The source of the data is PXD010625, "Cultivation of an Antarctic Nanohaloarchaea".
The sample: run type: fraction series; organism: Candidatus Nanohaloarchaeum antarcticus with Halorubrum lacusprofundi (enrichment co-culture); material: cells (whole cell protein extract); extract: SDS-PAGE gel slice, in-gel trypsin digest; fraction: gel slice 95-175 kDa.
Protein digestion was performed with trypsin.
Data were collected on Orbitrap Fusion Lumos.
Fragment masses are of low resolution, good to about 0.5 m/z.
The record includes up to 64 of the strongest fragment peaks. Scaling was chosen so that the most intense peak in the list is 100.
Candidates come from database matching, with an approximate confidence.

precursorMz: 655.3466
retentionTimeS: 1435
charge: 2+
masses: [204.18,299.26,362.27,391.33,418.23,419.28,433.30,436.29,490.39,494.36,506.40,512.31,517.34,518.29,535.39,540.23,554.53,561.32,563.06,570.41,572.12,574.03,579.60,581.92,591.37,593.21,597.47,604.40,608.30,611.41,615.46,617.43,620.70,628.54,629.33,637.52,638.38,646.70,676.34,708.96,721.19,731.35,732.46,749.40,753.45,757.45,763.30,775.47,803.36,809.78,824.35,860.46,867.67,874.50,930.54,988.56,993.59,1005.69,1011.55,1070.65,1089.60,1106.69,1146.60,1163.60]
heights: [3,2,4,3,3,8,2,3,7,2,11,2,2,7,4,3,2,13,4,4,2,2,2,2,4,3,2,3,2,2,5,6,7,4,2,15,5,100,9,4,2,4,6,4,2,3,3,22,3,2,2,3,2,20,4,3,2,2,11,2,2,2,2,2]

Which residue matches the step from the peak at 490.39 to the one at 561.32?
Subtraction gives 70.93, which matches the residue mass of alanine (A) (71.04).

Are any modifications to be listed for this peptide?
No reportable modification.

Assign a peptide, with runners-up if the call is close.
1. QGIHVVDAGAGTGK (confident, 99%)

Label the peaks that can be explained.
y(2) 204.18, b(3) 299.26, y(4) 362.27, b(4)-H2O 418.23, b(4)-NH3 419.28, y(5) 433.30, b(4) 436.29, y(6) 490.39, y(11)++ 506.40, b(5)-H2O 517.34, b(5)-NH3 518.29, b(5) 535.39, y(7) 561.32, y(13)++ 591.37, b(6)-NH3 617.43, p-H2O++ 646.70, y(8) 676.34, b(7)-H2O 731.35, b(7)-NH3 732.46, b(7) 749.40, y(9)-H2O 757.45, y(9) 775.47, b(8)-NH3 803.36, b(9)-NH3 860.46, y(10) 874.50, b(10)-H2O 930.54, b(11)-NH3 988.56, y(11)-H2O 993.59, b(11) 1005.69, y(11) 1011.55, b(12)-NH3 1089.60, b(13)-NH3 1146.60

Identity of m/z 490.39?
The peak at m/z 490.39 is the ion y(6), which here means the last 6 residues (GAGTGK), charge 1+.

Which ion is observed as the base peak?
The ion at m/z 646.70 is p-H2O++, corresponding to the whole peptide after loss of water.